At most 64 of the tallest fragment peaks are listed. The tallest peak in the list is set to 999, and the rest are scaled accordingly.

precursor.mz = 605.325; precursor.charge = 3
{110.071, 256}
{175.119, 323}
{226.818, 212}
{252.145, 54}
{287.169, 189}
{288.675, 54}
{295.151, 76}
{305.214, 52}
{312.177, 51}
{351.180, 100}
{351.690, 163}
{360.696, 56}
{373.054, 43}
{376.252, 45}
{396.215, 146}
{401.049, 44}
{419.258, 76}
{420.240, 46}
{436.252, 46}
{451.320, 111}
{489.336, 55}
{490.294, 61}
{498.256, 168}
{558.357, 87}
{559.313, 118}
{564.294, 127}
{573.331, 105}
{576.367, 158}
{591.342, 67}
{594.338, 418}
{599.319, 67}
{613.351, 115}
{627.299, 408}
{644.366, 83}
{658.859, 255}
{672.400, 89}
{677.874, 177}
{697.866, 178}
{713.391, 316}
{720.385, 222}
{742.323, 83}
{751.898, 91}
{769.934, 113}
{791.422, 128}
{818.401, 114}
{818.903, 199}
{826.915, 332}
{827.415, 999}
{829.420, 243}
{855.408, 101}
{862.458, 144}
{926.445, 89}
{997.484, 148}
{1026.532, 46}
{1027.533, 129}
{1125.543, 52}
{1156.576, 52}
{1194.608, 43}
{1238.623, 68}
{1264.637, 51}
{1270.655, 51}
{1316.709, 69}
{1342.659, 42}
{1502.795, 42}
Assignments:
* 175.119 = y1
* 312.177 = y2
* 498.256 = y3
* 627.299 = y4
* 742.323 = y5
* 855.408 = y6
* 926.445 = y7
* 997.484 = y8
* 1125.543 = y9
* 1238.623 = y10
* 697.866 = y11(2+)
* 420.240 = b1
* 288.675 = b2(2+)
* 594.338 = b8(2+)
* 1316.709 = b9
* 658.859 = b9(2+)
* 1502.795 = b10
* 751.898 = b10(2+)
* 295.151 = y2-17
* 559.313 = b2-17
* 672.400 = b3-17
* 436.252 = b5-17(2+)
* 599.319 = parent-18(3+)
* 110.071 = H immonium
* 305.214 = cleaved tag
Assignment: [TMTpro]-DRIQAALDEWHR - almost certain, 99%
Modifications: a TMTpro tag on the N-terminus | Molecular formula: C73[13C]7H125N23[15N]2O23 | Theoretical neutral mass: 1812.9556 Da | Intensity explained: 38% | Backbone bonds with an ion: 11 of 11

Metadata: Protein cleavage by trypsin. The peptides were measured on Orbitrap Fusion Lumos.